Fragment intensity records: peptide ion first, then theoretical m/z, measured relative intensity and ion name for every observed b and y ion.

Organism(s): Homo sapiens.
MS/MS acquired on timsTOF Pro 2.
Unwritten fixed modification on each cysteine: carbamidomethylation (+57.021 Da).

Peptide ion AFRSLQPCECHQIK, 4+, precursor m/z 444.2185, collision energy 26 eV
mz:260.197; abundance:5180; annotation:y2
mz:388.255; abundance:6923; annotation:y3
mz:462.246; abundance:3486; annotation:b4
mz:525.314; abundance:8202; annotation:y4
mz:536.239; abundance:8510; annotation:y8++
mz:575.330; abundance:9999; annotation:b5
mz:685.345; abundance:5898; annotation:y5
mz:703.389; abundance:3640; annotation:b6
mz:814.377; abundance:2973; annotation:b13++
mz:814.388; abundance:6459; annotation:y6
mz:974.418; abundance:4409; annotation:y7
mz:1071.471; abundance:2768; annotation:y8

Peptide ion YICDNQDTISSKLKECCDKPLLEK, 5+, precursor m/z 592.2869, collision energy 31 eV
mz:277.155; abundance:8505; annotation:b2
mz:437.185; abundance:3247; annotation:b3
mz:501.768; abundance:1817; annotation:y8++
mz:552.212; abundance:5000; annotation:b4
mz:581.783; abundance:6752; annotation:y9++
mz:599.376; abundance:8505; annotation:y5
mz:646.305; abundance:9999; annotation:y10++
mz:666.255; abundance:3051; annotation:b5
mz:710.352; abundance:7079; annotation:y11++
mz:713.319; abundance:6620; annotation:b12++
mz:766.894; abundance:6948; annotation:y12++
mz:794.314; abundance:4025; annotation:b6
mz:830.942; abundance:7206; annotation:y13++
mz:842.498; abundance:5000; annotation:y7
mz:874.458; abundance:9027; annotation:y14++
mz:917.974; abundance:8246; annotation:y15++
mz:974.516; abundance:5585; annotation:y16++
mz:1002.529; abundance:4545; annotation:y8
mz:1010.388; abundance:3247; annotation:b8
mz:1025.040; abundance:6752; annotation:y17++

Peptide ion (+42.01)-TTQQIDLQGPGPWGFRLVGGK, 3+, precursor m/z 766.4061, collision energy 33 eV
mz:360.224; abundance:3332; annotation:y4
mz:373.172; abundance:5205; annotation:b3
mz:501.230; abundance:7397; annotation:b4
mz:558.819; abundance:813; annotation:y10++
mz:587.330; abundance:2885; annotation:y11++
mz:614.314; abundance:4267; annotation:b5
mz:629.409; abundance:2479; annotation:y6
mz:635.856; abundance:5082; annotation:y12++
mz:664.367; abundance:6137; annotation:y13++
mz:728.396; abundance:5039; annotation:y14++
mz:729.341; abundance:2276; annotation:b6
mz:776.478; abundance:2641; annotation:y7
mz:784.938; abundance:7480; annotation:y15++
mz:842.425; abundance:854; annotation:b7
mz:842.452; abundance:7397; annotation:y16++
mz:898.994; abundance:4877; annotation:y17++
mz:963.023; abundance:9999; annotation:y18++
mz:970.484; abundance:1830; annotation:b8
mz:1019.031; abundance:2195; annotation:b18++
mz:1019.578; abundance:4633; annotation:y9
mz:1027.052; abundance:1057; annotation:y19++
mz:1027.505; abundance:3415; annotation:b9
mz:1077.576; abundance:5000; annotation:y20++
mz:1116.631; abundance:2602; annotation:y10
mz:1327.727; abundance:813; annotation:y13
mz:1464.712; abundance:366; annotation:b13
mz:1683.897; abundance:1992; annotation:y16

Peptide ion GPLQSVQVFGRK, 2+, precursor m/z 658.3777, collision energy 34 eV
mz:396.224; abundance:8075; annotation:b4
mz:507.304; abundance:5000; annotation:y4
mz:734.431; abundance:7924; annotation:y6
mz:833.499; abundance:7460; annotation:y7
mz:920.531; abundance:9228; annotation:y8
mz:1048.590; abundance:9999; annotation:y9
mz:1161.674; abundance:8305; annotation:y10